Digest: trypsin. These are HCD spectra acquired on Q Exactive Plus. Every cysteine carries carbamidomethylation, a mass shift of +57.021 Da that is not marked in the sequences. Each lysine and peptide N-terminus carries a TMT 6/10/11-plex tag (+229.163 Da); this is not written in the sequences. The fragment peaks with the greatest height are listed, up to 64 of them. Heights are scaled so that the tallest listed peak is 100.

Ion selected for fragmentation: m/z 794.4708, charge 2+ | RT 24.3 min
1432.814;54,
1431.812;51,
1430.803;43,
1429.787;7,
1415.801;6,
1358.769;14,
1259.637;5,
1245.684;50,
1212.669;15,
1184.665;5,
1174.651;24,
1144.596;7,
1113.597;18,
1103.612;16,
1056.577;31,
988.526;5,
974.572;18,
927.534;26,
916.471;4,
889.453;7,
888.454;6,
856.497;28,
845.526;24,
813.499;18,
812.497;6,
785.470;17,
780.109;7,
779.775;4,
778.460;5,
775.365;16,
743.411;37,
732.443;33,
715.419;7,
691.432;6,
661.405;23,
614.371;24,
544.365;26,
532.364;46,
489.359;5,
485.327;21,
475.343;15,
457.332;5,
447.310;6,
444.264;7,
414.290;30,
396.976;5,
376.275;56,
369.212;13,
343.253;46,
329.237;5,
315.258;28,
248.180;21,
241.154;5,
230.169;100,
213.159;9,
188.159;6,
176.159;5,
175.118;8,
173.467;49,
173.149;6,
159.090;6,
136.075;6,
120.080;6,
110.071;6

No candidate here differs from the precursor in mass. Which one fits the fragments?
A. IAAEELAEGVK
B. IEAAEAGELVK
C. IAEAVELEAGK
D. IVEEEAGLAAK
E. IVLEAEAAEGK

A (IAAEELAEGVK). The counts of b and y ions that match are 20 for A, 10 for B, 8 for C, 5 for D and 4 for E.

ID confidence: firm, 99%
Peak labels: 376.275: y1; 475.343: y2; 532.364: y3; 661.405: y4; 732.443: y5; 845.526: y6; 974.572: y7; 1103.612: y8; 1174.651: y9; 1245.684: y10; 343.253: b1; 414.290: b2; 485.327: b3; 614.371: b4; 743.411: b5; 856.497: b6; 927.534: b7; 1056.577: b8; 1113.597: b9; 1212.669: b10; 715.419: y5-17; 315.258: a1; 457.332: a3; 1184.665: a10; 785.470: precursor-18^2; 230.169: tag ion